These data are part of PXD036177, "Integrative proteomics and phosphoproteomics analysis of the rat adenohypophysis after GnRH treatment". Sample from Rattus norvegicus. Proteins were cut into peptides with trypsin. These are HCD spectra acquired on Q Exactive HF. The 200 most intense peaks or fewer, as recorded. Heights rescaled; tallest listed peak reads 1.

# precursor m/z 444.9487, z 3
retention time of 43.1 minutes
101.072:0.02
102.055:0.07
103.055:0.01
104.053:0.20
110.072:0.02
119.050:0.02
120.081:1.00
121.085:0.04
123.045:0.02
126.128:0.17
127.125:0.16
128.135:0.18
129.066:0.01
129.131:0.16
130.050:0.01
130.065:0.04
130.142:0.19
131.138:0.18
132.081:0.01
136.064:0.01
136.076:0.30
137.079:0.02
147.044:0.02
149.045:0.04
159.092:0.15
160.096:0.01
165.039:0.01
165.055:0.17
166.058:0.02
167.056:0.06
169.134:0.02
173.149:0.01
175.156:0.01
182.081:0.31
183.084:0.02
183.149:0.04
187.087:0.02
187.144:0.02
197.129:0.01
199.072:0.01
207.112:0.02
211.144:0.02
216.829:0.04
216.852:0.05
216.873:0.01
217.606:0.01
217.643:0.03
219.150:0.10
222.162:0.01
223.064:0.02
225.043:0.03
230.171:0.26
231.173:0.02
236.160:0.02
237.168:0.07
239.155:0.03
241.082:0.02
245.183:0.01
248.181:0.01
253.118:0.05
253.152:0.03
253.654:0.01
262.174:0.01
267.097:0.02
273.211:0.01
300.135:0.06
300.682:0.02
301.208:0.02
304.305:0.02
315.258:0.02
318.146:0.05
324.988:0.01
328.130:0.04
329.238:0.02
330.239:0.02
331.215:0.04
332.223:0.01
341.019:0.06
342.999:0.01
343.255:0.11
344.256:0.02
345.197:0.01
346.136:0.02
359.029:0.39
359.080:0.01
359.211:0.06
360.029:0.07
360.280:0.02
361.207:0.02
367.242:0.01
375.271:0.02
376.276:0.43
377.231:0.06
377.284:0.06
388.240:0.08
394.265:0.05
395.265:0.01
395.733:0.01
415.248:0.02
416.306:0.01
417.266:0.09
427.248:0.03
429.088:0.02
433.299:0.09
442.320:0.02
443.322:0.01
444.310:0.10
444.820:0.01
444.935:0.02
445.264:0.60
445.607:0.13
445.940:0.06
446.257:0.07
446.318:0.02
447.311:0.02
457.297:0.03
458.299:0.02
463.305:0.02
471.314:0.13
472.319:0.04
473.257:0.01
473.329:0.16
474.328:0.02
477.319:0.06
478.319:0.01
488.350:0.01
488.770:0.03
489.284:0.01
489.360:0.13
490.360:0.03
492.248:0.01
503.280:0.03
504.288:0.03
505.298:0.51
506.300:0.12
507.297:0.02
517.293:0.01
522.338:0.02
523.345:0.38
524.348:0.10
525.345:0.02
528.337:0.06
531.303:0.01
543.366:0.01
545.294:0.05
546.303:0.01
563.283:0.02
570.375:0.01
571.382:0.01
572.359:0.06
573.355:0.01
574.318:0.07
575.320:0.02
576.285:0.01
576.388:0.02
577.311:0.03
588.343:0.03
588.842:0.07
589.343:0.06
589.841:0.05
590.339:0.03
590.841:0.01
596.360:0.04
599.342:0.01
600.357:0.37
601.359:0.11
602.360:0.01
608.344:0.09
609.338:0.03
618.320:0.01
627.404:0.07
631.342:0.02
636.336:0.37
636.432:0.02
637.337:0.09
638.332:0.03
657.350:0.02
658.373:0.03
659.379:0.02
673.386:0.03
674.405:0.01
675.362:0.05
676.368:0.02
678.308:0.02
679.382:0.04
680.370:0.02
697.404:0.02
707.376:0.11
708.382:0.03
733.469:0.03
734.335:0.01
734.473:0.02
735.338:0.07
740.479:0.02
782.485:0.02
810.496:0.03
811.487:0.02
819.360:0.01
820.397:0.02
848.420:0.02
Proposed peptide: [+229.1629]-IQEPLFK[+229.1629]
ID confidence: almost certain
PTMs: a TMT 6/10/11-plex tag on the N-terminus and a TMT 6/10/11-plex tag on K7 | Elemental formula: C58[13C]8H107N11[15N]2O15 | Monoisotopic mass: 1331.8219 Da | Cleavages seen: 6 of 6
Ions assigned: 101.072: immonium Q | 102.055: immonium E | 120.081: immonium F | 121.085: immonium F M+1 | 126.128: reporter | 127.125: reporter | 128.135: reporter | 129.131: reporter | 130.142: reporter | 131.138: reporter | 230.171: intact tag | 231.173: intact tag M+1 | 262.174: y2++ | 315.258: a1 | 343.255: b1 | 344.256: b1 M+1 | 367.242: y4++ | 376.276: y1 | 471.314: b2 | 472.319: b2 M+1 | 523.345: y2 | 524.348: y2 M+1 | 572.359: a3 | 600.357: b3 | 601.359: b3 M+1 | 602.360: b3 M+2 | 636.432: y3 | 697.404: b4 | 810.496: b5